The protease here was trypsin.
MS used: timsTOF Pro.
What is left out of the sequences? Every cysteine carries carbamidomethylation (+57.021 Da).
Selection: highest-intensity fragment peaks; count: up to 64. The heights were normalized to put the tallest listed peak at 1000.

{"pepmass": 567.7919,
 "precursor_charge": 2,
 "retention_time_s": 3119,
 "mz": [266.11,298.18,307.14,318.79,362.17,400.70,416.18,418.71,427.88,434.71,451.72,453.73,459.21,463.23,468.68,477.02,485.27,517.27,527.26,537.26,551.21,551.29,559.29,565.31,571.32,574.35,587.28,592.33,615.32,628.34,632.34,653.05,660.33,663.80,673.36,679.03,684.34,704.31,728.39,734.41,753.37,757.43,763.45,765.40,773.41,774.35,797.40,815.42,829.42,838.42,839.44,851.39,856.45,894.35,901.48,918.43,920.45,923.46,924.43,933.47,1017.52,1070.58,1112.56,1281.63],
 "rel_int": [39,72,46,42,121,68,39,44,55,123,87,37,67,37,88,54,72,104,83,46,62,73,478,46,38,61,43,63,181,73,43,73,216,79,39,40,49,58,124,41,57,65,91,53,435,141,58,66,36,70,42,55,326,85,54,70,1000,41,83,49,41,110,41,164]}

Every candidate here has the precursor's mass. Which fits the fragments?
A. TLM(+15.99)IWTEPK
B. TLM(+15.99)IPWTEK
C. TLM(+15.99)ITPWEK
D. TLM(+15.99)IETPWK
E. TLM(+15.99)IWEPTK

Answer: C, TLM(+15.99)ITPWEK. Matches (b and y ions) = 5 for A, 5 for B, 7 for C, 5 for D and 5 for E.

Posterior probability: 0.99
Explained peaks: 559.29: y(4), 660.33: y(5), 773.41: y(6), 920.45: y(7), 517.27: y(8)^2, 362.17: b(3), 673.36: b(6), 856.45: y(7)-CH4SO, 451.72: y(7)-H2O^2, 485.27: y(8)-CH4SO^2